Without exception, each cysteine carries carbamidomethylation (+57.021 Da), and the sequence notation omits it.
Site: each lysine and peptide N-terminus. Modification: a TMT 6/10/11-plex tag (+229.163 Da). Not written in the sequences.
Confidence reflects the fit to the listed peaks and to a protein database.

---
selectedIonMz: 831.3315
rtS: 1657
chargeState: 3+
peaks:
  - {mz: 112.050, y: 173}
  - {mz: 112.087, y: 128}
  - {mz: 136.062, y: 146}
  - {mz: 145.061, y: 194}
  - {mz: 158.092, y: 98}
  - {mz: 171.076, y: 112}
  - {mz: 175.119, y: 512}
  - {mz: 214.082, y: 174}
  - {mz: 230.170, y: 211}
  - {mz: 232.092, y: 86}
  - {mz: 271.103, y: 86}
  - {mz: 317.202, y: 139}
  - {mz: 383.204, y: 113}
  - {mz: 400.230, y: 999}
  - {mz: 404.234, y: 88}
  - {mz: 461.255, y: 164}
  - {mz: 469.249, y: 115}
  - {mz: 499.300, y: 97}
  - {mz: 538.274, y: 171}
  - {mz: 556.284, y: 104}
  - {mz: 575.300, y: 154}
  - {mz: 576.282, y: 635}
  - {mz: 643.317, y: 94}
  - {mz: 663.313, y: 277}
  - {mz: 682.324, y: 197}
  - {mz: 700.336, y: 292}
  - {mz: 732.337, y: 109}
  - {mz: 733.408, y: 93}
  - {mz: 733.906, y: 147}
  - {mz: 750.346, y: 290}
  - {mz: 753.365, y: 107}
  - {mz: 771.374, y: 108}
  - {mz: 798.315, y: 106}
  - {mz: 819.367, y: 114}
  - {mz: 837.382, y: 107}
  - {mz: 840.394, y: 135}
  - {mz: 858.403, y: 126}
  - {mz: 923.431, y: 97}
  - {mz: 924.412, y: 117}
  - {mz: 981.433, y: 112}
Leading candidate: SSGNSSSSGS[+79.9663]GSGSTSAGSSS[+79.9663]PGAR
How sure: long shot
Runners-up: SSGNSSSSGSGS[+79.9663]GSTSAGSSS[+79.9663]PGAR (long shot); SSGNSSSSGSGSGST[+79.9663]SAGSSS[+79.9663]PGAR (long shot); SSGNSSSSGSGSGS[+79.9663]TSAGSSS[+79.9663]PGAR (long shot)
Measured neutral mass: 2490.973 Da
What each peak is under the best match: 112.087 [R-NH3 immonium] | 145.061 [SG internal] | 158.092 [y1-NH3+] | 175.119 [y1+] | 214.082 [SSG-H2O internal] | 230.170 [whole tag] | 232.092 [SSG internal] | 317.202 [b1+] | 383.204 [y4-NH3+] | 400.230 [y4+] | 404.234 [b2+] | 461.255 [b3+] | 469.249 [y5-H3PO4+] | 556.284 [y6-H3PO4+] | 575.300 [b4+] | 643.317 [y7-H3PO4+] | 700.336 [y8-H3PO4+] | 732.337 [b6-NH3+] | 771.374 [y9-H3PO4+] | 798.315 [y8+] | 819.367 [b7-NH3+] | 858.403 [y10-H3PO4+] | 923.431 [b8+]

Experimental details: The sample derives from Homo sapiens. Conditions of this sample: strain: KKU-100; material: biliary tract cancer cells; extract: IMAC phosphopeptide enrichment. Digest: trypsin. The data come from Q Exactive.